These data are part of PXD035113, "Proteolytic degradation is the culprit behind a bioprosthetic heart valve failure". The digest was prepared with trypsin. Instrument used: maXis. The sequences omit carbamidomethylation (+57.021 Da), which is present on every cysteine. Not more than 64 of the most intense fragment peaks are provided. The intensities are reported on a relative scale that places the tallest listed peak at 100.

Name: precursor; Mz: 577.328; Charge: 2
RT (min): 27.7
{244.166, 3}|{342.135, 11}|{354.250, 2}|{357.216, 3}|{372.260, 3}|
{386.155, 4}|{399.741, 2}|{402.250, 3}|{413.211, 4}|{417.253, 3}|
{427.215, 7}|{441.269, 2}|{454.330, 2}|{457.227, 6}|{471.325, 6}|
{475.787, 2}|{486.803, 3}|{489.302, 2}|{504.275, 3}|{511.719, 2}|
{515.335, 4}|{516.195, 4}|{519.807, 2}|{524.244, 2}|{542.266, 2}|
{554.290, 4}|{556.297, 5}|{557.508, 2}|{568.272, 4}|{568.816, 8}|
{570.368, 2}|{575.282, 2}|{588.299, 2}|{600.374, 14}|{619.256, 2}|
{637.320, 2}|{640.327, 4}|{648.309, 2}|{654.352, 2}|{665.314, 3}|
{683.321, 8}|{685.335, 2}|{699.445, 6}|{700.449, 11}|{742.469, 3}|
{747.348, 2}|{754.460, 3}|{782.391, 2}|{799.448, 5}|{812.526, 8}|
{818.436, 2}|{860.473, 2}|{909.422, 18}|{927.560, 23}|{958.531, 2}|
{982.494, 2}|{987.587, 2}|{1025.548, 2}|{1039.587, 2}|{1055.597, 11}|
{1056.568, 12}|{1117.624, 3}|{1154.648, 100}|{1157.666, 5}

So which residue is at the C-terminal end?
K (lysine).

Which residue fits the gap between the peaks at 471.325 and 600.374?
The two peaks differ by 129.049; this matches glutamate (E), residue mass 129.043.

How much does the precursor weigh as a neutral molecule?
From (m/z − 1.00728) × 2 we get 1152.641 Da.

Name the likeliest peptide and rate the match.
PEDLVEVKPK (99%)

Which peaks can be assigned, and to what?
927.560 y8
600.374 y5
342.135 b3
812.526 y7
683.321 b6
568.816 precursor-NH3++
471.325 y4
699.445 y6
457.227 int. EDLV
554.290 b5
372.260 y3
357.216 int. EVK
504.275 b9++
244.166 y2
665.314 b6-H2O
441.269 int. LVEV
782.391 b7
1039.587 y9-NH3
354.250 y3-H2O

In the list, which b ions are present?
b3, b5, b6, b7 and b9.

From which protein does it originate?
Plastin-3 (PLS3, P13797), residues 604 to 613.